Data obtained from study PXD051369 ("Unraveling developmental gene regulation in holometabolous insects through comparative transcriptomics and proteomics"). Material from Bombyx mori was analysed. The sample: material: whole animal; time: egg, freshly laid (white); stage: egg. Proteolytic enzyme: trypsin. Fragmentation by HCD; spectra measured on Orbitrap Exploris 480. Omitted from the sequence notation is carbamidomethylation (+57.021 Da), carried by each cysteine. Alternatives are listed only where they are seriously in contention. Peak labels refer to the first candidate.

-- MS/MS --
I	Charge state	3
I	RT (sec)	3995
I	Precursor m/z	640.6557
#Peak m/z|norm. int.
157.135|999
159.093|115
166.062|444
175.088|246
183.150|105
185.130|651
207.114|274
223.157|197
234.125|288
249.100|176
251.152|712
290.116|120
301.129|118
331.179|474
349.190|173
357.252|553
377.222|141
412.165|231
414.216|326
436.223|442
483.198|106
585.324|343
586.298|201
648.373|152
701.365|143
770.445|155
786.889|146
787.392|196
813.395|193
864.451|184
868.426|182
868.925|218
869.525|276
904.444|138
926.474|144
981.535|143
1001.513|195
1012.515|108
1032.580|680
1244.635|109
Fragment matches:
ion	m/z
a(2)	157.135
b(2)	185.130
y(2)-H2O	331.179
y(3)	436.223
y(15)++ 13C	868.925
y(14)++ 13C	787.392
y(8)	1001.513
y(7)	864.451
y(15)++	868.426
y(2)	349.190
y(5)	648.373
y(14)++	786.889
imm W	159.093
y(10)	1244.635
Hits:
1. IAYGDGVDKHTDLVSW[+15.9949]K | 75%
Measured neutral mass: 1918.945 Da